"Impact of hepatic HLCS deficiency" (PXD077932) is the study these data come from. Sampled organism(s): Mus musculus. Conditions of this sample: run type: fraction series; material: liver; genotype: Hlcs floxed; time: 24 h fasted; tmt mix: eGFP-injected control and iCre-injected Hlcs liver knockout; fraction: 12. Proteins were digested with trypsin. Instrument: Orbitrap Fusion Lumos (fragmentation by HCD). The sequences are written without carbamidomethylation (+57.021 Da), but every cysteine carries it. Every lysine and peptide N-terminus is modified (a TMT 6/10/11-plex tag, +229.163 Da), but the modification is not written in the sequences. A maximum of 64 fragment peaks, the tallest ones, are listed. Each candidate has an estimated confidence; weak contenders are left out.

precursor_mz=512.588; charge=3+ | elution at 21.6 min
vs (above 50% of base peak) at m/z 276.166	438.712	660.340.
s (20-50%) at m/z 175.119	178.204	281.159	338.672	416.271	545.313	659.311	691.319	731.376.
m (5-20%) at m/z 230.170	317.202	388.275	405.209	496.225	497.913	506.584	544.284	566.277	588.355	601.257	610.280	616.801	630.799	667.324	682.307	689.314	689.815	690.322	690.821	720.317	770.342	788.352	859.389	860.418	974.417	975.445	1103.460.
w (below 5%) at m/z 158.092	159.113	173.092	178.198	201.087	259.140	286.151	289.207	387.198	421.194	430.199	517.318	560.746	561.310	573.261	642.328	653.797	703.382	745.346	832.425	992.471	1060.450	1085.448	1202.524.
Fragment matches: y1-NH3 158.092 | int AE-CO 173.092 | y1 175.119 | int AE 201.087 | intact tag 230.170 | y2-NH3 259.140 | y2 276.166 | y4++ 281.159 | int RE 286.151 | a1 289.207 | b1 317.202 | y5++ 338.672 | y3-H2O 387.198 | a2 388.275 | y3 405.209 | b2 416.271 | y7-NH3++ 430.199 | y7++ 438.712 | y8++ 496.225 | prec-H2O+++ 506.584 | a3 517.318 | y4-NH3 544.284 | b3 545.313 | y9++ 560.746 | y4 561.310 | b8++ 566.277 | y10++ 610.280 | b9++ 630.799 | b4-H2O 642.328 | y5-NH3 659.311 | b4 660.340 | a5 703.382 | b5 731.376 | y6-NH3 788.352 | a6 832.425 | y7-NH3 859.389 | b6 860.418 | y8-NH3 974.417 | b7 975.445 | y9-NH3 1103.460 | y10-NH3 1202.524
Candidates, best first: {"SVEDAEDRETR": "99%"}
Modified residues: only the fixed ones; Formula: C58[13C]4H103N18[15N]O26; Explained intensity: 78%; Organism: Mus musculus; Observed mass: 1534.742 Da; Residues whose order the peaks leave open: none